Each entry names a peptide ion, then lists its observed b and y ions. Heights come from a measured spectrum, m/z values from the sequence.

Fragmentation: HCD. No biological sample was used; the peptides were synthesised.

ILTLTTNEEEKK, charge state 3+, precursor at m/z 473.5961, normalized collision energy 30
138.108[1] (y2++) / 147.113[14] (y1) / 227.175[32] (b2) / 275.208[19] (y2) / 328.223[5] (b3) / 388.693[2] (y6++) / 404.250[8] (y3) / 439.217[9] (y7++) / 489.741[44] (y8++) / 533.293[9] (y4) /
546.283[26] (y9++) / 596.806[58] (y10++) / 653.348[22] (y11++) / 662.336[11] (y5) / 776.378[28] (y6) / 877.426[41] (y7) / 978.474[100] (y8) / 1091.558[14] (y9) / 1192.606[3] (y10)

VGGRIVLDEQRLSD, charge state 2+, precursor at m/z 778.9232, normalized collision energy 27
134.045[1] (y1) / 157.097[2] (b2) / 214.119[2] (b3) / 221.077[5] (y2) / 334.161[3] (y3) / 370.220[14] (b4) / 483.304[4] (b5) / 490.262[3] (y4) / 582.372[7] (b6) / 612.346[32] (b11++) /
618.321[47] (y5) / 668.888[13] (b12++) / 695.456[9] (b7) / 700.878[6] (y12++) / 712.404[48] (b13++) / 747.363[100] (y6) / 810.483[99] (b8) / 862.390[13] (y7) / 939.526[32] (b9) / 975.474[10] (y8) /
1067.584[2] (b10) / 1074.543[9] (y9) / 1187.627[10] (y10)

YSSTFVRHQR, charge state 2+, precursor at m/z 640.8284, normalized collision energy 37
175.119[100] (y1) / 251.103[31] (b2) / 303.178[27] (y2) / 338.135[6] (b3) / 348.207[6] (y5++) / 421.741[9] (y6++) / 440.236[66] (y3) / 472.265[8] (y7++) / 515.781[21] (y8++) / 559.297[25] (y9++) /
695.406[6] (y5) / 841.420[26] (b7) / 978.479[21] (b8) / 1030.554[7] (y8) / 1106.538[25] (b9)

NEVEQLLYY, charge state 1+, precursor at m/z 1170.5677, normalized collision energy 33
244.093[94] (b2) / 343.161[100] (b3) / 345.145[12] (y2) / 472.204[48] (b4) / 600.262[50] (b5) / 713.346[86] (b6) / 826.430[18] (b7)

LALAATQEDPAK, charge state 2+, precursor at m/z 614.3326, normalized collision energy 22
147.113[24] (y1) / 185.128[79] (b2) / 298.213[54] (b3) / 315.203[33] (y3) / 369.250[42] (b4) / 430.230[23] (y4) / 440.287[27] (b5) / 522.272[100] (y10++) / 557.791[15] (y11++) / 559.272[31] (y5) /
687.331[31] (y6) / 788.378[90] (y7) / 859.416[94] (y8) / 930.453[95] (y9) / 1043.537[46] (y10)

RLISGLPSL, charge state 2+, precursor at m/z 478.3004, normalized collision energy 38
132.102[13] (y1) / 219.134[22] (y2) / 270.192[2] (b2) / 316.187[44] (y3) / 383.277[3] (b3) / 429.271[1] (y4) / 470.309[4] (b4) / 527.330[86] (b5) / 640.414[100] (b6) / 737.467[1] (b7) /
824.499[5] (b8)

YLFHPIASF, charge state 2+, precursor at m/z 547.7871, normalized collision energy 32
166.086[100] (y1) / 253.118[53] (y2) / 277.155[14] (b2) / 324.155[4] (y3) / 386.213[2] (b6++) / 421.732[1] (b7++) / 424.223[2] (b3) / 534.292[30] (y5) / 561.282[41] (b4) / 658.335[10] (b5) /
671.351[3] (y6) / 771.419[19] (b6) / 818.420[11] (y7) / 842.456[30] (b7) / 929.488[14] (b8) / 931.504[6] (y8)

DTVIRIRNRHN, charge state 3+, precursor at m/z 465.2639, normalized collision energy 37
133.061[100] (y1) / 217.082[56] (b2) / 270.120[25] (y2) / 316.150[7] (b3) / 405.228[8] (y6++) / 427.764[9] (b7++) / 539.821[7] (y8++) / 562.836[51] (b9++) / 585.336[6] (b5) / 589.355[10] (y9++) /
631.365[14] (b10++)

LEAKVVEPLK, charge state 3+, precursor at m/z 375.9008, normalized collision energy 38
147.113[59] (y1) / 179.128[2] (y3++) / 243.134[15] (b2) / 260.197[30] (y2) / 314.171[4] (b3) / 357.250[100] (y3) / 406.766[3] (y7++) / 442.266[2] (b4) / 486.292[10] (y4) / 541.334[6] (b5) /
585.361[14] (y5) / 640.403[2] (b6) / 684.429[19] (y6) / 769.445[1] (b7) / 812.524[3] (y7) / 883.561[1] (y8)

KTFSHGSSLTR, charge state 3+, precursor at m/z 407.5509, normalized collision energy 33
175.119[36] (y1) / 276.167[6] (y2) / 282.161[2] (y5++) / 379.201[38] (y7++) / 389.251[4] (y3) / 422.717[19] (y8++) / 464.250[3] (b4) / 476.283[14] (y4) / 496.251[12] (y9++) / 523.767[3] (b10++) /
546.775[17] (y10++) / 563.315[21] (y5) / 620.336[100] (y6) / 757.395[16] (y7) / 844.427[22] (y8)

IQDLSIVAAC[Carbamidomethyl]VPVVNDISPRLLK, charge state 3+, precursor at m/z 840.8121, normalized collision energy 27
147.113[2] (y1) / 242.150[49] (b2) / 357.177[76] (b3) / 470.261[15] (b4) / 528.314[8] (y9++) / 557.293[15] (b5) / 577.848[4] (y10++) / 626.435[7] (y5) / 670.377[14] (b6) / 675.909[45] (y12++) /
713.467[12] (y6) / 725.443[11] (y13++) / 769.445[7] (b7) / 805.458[21] (y14++) / 826.551[8] (y7) / 840.977[67] (y15++) / 876.495[84] (y16++) / 926.030[100] (y17++) / 941.578[4] (y8) / 982.572[39] (y18++) /
1026.088[70] (y19++) / 1055.621[9] (y9) / 1082.630[17] (y20++) / 1140.143[75] (y21++) / 1154.689[9] (y10) / 1204.172[4] (y22++) / 1253.758[4] (y11) / 1350.810[69] (y12) / 1449.879[5] (y13) / 1609.909[6] (y14) /
1680.947[4] (y15) / 1751.984[4] (y16)

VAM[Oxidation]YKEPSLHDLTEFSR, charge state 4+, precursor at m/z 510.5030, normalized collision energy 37
171.113[25] (b2) / 175.119[31] (y1) / 262.151[25] (y2) / 318.148[16] (b3) / 320.158[2] (y5++) / 409.219[60] (y3) / 502.743[54] (y8++) / 518.263[4] (b9++) / 538.262[42] (y4) / 586.792[2] (b10++) /
602.801[11] (y10++) / 609.307[3] (b5) / 622.298[3] (b16+++) / 623.633[4] (y15+++) / 639.310[70] (y5) / 644.306[9] (b11++) / 647.312[8] (y16+++) / 651.328[60] (y11++) / 700.848[2] (b12++) / 715.849[3] (y12++) /
738.349[4] (b6) / 752.394[62] (y6) / 779.897[10] (y13++) / 861.428[7] (y14++) / 867.421[100] (y7) / 970.465[6] (y16++) / 1004.480[35] (y8) / 1035.518[3] (b9) / 1117.564[6] (y9) / 1204.596[6] (y10) /
1301.648[14] (y11)

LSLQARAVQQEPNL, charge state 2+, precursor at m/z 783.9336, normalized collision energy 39
132.102[3] (y1) / 201.123[19] (b2) / 246.145[52] (y2) / 314.207[2] (b3) / 343.198[100] (y3) / 420.259[1] (b8++) / 442.266[6] (b4) / 484.288[1] (b9++) / 513.303[3] (b5) / 548.317[2] (b10++) /
669.404[24] (b6) / 740.441[14] (b7) / 839.510[24] (b8) / 967.568[35] (b9) / 1054.564[3] (y9) / 1095.627[25] (b10) / 1125.601[5] (y10) / 1224.670[51] (b11) / 1253.660[3] (y11) / 1366.744[2] (y12)